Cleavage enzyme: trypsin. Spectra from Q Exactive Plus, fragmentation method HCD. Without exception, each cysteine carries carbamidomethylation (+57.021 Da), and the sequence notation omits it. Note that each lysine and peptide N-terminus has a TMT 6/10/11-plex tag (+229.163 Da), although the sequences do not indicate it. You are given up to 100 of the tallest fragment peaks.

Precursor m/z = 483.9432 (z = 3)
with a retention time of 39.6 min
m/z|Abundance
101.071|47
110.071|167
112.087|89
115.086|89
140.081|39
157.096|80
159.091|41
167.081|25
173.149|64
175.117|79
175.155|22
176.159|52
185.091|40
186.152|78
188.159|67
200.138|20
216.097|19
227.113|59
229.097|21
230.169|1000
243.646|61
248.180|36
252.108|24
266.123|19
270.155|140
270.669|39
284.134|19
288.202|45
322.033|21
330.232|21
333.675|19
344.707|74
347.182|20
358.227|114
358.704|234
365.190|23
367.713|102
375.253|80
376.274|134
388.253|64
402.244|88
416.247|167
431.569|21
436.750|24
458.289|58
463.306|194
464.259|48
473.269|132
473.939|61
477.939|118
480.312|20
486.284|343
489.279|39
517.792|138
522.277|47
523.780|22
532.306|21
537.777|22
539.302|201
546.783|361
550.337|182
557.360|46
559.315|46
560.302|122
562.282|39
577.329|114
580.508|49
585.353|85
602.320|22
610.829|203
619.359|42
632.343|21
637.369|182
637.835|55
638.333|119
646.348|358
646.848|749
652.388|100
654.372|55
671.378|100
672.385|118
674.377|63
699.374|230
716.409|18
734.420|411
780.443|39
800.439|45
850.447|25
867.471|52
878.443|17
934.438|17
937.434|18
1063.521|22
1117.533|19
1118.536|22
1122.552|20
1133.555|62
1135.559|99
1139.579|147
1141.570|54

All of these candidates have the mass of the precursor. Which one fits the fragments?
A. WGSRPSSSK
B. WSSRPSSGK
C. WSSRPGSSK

A fits best. For the b and y ions, the match counts are 13 for A, 4 for B and 6 for C.

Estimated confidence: very strong
Fragment annotation: [(376.27, "y1"), (463.31, "y2"), (550.34, "y3"), (637.37, "y4"), (734.42, "y5"), (367.71, "y5^2"), (489.28, "y7^2"), (517.79, "y8^2"), (416.25, "b1"), (473.27, "b2"), (560.30, "b3"), (358.70, "b4^2"), (537.78, "b8^2"), (619.36, "y4-H2O"), (699.37, "b4-NH3"), (388.25, "a1"), (532.31, "a3"), (477.94, "parent-H2O^3"), (112.09, "Imm-R-NH3"), (159.09, "Imm-W"), (230.17, "tag ion")]